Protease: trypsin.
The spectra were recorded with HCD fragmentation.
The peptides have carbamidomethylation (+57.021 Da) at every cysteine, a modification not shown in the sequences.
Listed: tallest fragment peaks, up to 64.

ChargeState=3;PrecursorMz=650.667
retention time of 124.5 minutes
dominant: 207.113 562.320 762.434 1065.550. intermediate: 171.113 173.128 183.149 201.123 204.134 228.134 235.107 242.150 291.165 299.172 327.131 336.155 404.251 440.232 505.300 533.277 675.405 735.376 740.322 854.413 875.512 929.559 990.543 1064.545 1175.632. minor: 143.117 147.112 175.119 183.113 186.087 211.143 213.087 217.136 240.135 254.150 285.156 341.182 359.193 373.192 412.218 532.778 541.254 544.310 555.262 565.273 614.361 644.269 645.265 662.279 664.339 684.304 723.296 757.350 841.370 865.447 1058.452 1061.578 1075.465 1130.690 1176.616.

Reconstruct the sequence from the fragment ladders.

The precursor sits at m/z 650.667 with charge 3+, so the neutral mass is 1948.979 Da.

y series (read from the C-terminus; start 19.018, water plus a proton):
y1 147.112: +128.094 = K
y2 204.134: +57.022 = G
y3 291.165: +87.031 = S
y4 404.251: +113.086 = L/I
y5 505.300: +101.049 = T
y6 562.320: +57.020 = G
y7 675.405: +113.085 = L/I
y8 762.434: +87.029 = S
y9 875.512: +113.078 = L/I
y10 990.543: +115.031 = D
y11 1061.578: +71.035 = A
y12 1175.632: +114.054 = N
Step from the last y ion to MH+: 774.35 = an unresolved gap

Beginning at a proton (1.007), read the b ions from the N-terminus:
b2 235.107: +234.100 = a gap that could be A + Y, or F + S, or H + P
b3 336.155: +101.048 = T
b ion 662.279: +326.124 = a gap consistent with Y + Y
b ion 1075.465: +413.186 = an unresolved gap

Across the two ladders, b 662.279 to the complement of y 1175.632: 113.08 = L/I

Partial sequence: [234.100]T[326.124]LNADLSLGTLSGK. Leu and Ile weigh the same, so both are written L.

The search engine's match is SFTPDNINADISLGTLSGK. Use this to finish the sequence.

234.100: SF, 234.100 by calculation
326.124: PDN, 326.123 by calculation
Whole peptide: calculated 1948.974 Da, measured 1948.979.

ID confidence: almost certain
What each peak is: int(LG-CO) (143.12) | y1 (147.11) | int(LG) (171.11) | int(IS-CO) (173.13) | int(IS-H2O) (183.11) | int(NA) (186.09) | int(IS) (201.12) | y2 (204.13) | a2 (207.11) | int(PD) (213.09) | int(NI) (228.13) | b2 (235.11) | y3 (291.17) | int(INA) (299.17) | int(PDN) (327.13) | b3 (336.16) | int(SLGT) (359.19) | y4 (404.25) | y5 (505.30) | y6-H2O (544.31) | y6 (562.32) | b6-H2O (644.27) | b6 (662.28) | y7 (675.41) | b7-H2O (757.35) | y8 (762.43) | y9 (875.51) | y10 (990.54) | b10-NH3 (1058.45) | y11 (1061.58) | b10 (1075.47) | y12 (1175.63)